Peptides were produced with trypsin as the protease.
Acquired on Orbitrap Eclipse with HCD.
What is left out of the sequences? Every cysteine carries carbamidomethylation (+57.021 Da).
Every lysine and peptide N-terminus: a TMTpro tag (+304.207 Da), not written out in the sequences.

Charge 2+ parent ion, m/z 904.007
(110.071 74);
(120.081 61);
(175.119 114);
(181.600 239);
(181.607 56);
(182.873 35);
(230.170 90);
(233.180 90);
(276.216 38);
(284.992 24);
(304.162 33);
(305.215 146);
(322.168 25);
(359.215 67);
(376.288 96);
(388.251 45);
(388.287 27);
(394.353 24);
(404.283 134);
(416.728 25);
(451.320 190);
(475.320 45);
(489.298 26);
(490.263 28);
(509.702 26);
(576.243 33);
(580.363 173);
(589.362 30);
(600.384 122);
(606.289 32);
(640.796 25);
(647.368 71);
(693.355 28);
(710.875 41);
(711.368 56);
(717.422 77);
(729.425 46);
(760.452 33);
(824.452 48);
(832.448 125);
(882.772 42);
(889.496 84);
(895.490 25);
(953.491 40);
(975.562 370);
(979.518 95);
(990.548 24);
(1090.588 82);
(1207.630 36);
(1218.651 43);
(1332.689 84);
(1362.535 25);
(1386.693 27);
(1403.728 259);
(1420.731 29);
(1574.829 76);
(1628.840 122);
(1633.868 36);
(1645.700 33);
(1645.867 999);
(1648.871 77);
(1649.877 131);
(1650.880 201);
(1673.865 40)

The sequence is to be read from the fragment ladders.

The precursor is at m/z 904.007, its charge is 2+, and its neutral mass is 1805.999 Da.

Stepping through the y ions from the C-terminus, beginning from water plus a proton (19.018):
y1 175.119: +156.101 = R
y? 600.384: +425.265 = a stretch of undetermined residues
y? 729.425: +129.041 = E
y? 975.562: +246.137 = a gap that could be F + V
y? 1090.588: +115.026 = D
y? 1218.651: +128.063 = Q
y? 1332.689: +114.038 = N
y? 1403.728: +71.039 = A
MH+ - last y ion: 403.28 = V with the terminal +304.21

The b ions, taken from the N-terminus, build up from a proton (1.007):
b1 404.283: +403.276 = V with the terminal +304.21
b2 475.320: +71.037 = A
b3 589.362: +114.042 = N
b4 717.422: +128.060 = Q
b5 832.448: +115.026 = D
b6 979.518: +147.070 = F
b8 1207.630: +228.112 = a gap that could be D + L/I, or E + V, or M + P
b10 1420.731: +213.101 = a gap that could be N + V
From the final b ion to the whole peptide (MH+ minus water): 368.27 = a stretch of undetermined residues

Between the cleavages of b 979.518 and y 729.425, by the precursor mass: 99.07 = V
Between the cleavages of b 1420.731 and y 175.119, by the precursor mass: 212.16 = a gap that could be L/I + V

The steps fix VANQDFVE{213.101}{212.16}R, where a mass stands for residues that they leave open.

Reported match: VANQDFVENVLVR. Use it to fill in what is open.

NV weighs 213.111, for the gap of 213.101.
LV weighs 212.152, for the gap of 212.16.
Calculated mass 1805.996 Da; observed 1805.999 Da.

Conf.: 99%
Peak assignments: 175.119 y1; 600.384 y5; 729.425 y6; 975.562 y8; 1090.588 y9; 1218.651 y10; 1332.689 y11; 1403.728 y12; 404.283 b1; 475.320 b2; 589.362 b3; 717.422 b4; 832.448 b5; 979.518 b6; 1207.630 b8; 1420.731 b10; 1386.693 y12-NH3; 693.355 y12-H2O++; 376.288 a1; 895.490 precursor-NH3++; 120.081 Imm-F; 305.215 intact tag